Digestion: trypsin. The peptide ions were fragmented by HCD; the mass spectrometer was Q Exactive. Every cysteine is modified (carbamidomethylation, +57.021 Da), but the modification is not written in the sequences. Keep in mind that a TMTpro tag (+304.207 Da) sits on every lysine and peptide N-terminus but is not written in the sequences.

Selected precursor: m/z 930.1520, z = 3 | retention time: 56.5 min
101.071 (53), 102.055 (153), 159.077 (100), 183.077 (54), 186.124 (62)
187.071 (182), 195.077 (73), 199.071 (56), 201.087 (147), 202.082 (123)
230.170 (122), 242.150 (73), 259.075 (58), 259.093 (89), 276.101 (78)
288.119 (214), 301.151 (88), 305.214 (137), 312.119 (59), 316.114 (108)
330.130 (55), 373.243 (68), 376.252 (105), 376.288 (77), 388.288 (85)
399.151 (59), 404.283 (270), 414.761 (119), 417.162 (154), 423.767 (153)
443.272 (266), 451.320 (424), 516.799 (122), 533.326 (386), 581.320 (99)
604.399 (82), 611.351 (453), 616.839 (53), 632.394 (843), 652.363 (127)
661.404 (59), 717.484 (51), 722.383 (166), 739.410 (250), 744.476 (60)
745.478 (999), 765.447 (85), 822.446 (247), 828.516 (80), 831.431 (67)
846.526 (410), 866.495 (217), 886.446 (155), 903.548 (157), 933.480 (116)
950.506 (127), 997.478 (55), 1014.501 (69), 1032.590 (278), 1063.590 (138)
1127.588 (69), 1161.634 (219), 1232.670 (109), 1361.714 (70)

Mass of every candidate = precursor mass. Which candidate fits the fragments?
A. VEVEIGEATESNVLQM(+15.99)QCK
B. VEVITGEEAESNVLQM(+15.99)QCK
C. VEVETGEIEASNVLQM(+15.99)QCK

Answer: B
The matched b and y ions number 11 for A, 16 for B and 11 for C.

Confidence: 0.99
Ion assignments: 451.320: y1, 611.351: y2, 739.410: y3, 886.446: y4, 1014.501: y5, 1127.588: y6, 404.283: b1, 533.326: b2, 632.394: b3, 745.478: b4, 846.526: b5, 903.548: b6, 1032.590: b7, 1161.634: b8, 1232.670: b9, 1361.714: b10, 722.383: y3-17, 822.446: y4-64, 950.506: y5-64, 997.478: y5-17, 1063.590: y6-64, 828.516: b5-18, 376.288: a1, 604.399: a3, 717.484: a4, 159.077: int. TG, 183.077: int. EA-18, 187.071: int. GE, 201.087: int. EA, 202.082: int. SN, 242.150: int. LQ, 259.093: int. EE, 276.101: int. QM(+15.99), 288.119: int. TGE, 301.151: int. SNV, 312.119: int. EEA-18, 316.114: int. GEE, 330.130: int. EEA, 417.162: int. TGEE, 101.071: imm Q, 102.055: imm E, 305.214: whole tag